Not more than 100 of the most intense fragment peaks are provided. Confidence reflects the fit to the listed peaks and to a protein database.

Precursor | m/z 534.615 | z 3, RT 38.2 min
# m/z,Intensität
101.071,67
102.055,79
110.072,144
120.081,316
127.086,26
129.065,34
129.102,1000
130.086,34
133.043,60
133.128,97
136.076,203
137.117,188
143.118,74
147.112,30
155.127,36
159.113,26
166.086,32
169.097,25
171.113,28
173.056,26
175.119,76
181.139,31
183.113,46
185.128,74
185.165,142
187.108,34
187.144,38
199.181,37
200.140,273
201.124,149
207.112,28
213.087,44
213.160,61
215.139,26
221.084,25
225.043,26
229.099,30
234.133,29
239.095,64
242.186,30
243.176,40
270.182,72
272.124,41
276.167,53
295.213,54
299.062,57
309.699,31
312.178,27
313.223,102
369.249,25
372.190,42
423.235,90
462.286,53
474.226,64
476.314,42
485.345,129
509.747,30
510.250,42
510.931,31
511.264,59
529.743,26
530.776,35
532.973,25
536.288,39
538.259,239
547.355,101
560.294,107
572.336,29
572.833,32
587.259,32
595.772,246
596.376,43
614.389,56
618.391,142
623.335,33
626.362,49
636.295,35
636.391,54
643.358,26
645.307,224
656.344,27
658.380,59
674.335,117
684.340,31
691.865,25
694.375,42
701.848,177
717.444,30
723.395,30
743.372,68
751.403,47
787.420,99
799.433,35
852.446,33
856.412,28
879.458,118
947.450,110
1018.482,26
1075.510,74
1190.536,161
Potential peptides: {"AKIVDGAC[+57.0215]LNHFTR": "99%"}
Formula: C69H112N22O20S
Protein match: Checkpoint protein HUS1 (HUS1, O60921)
Residues: 5-18
Species: Homo sapiens
Neutral mass: 1600.823 Da
Order not fixed by the main ion series: none
Ions assigned:
  120.081 imm F
  200.140 b2
  595.772 y10^2+
  538.259 y9^2+
  645.307 y11^2+
  701.848 y12^2+
  1190.536 y10
  110.072 imm H
  674.335 y5
  947.450 y7
  560.294 y4
  313.223 b3
  787.420 y6
  423.235 y3
  175.119 y1
  1075.510 y9
  474.226 y7^2+
  133.043 imm C(cam)
  295.213 b3-H2O
  276.167 y2
  183.113 b2-NH3
  272.124 int. VDG
  636.295 y11-H2O^2+
  587.259 y10-NH3^2+
  510.931 y13^3+
  509.747 y8^2+
  1018.482 y8
  529.743 y9-NH3^2+

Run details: Taxonomy: Homo sapiens. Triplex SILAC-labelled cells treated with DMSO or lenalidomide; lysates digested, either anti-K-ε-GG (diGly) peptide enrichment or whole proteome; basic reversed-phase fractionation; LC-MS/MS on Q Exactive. Sample details: extract: whole proteome; method: triplex SILAC (light/medium/heavy), basic reversed-phase fractionation, Q Exactive; silac mix: light DMSO, medium lenalidomide 1 uM, heavy lenalidomide 10 uM; fraction: 08. Enzyme: trypsin. Fragmentation mode: HCD.